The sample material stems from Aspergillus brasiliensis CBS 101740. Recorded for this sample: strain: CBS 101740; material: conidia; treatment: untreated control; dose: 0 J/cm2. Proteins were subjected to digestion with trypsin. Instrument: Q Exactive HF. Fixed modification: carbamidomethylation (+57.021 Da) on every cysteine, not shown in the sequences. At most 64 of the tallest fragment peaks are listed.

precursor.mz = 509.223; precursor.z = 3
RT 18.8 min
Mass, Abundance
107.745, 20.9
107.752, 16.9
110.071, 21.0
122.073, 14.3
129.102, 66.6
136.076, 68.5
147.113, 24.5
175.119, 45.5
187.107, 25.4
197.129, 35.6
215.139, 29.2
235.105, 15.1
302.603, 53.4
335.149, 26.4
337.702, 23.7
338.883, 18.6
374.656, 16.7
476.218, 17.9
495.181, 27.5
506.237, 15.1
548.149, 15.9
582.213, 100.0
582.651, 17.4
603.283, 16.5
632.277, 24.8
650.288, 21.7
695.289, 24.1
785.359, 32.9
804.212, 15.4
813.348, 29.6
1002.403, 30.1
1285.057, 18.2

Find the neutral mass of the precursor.
Result 1524.647 Da; calc: (m/z − 1.00728) × 3.

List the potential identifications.
ELSGHSGYLSCCR [99%]

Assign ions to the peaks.
110.071: Imm-H | 136.076: Imm-Y | 175.119: y1 | 215.139: a2 | 335.149: y2 | 495.181: y3 | 506.237: b5-H2O | 582.213: y4 | 650.288: b7-H2O | 695.289: y5 | 813.348: b8-H2O | 1002.403: y8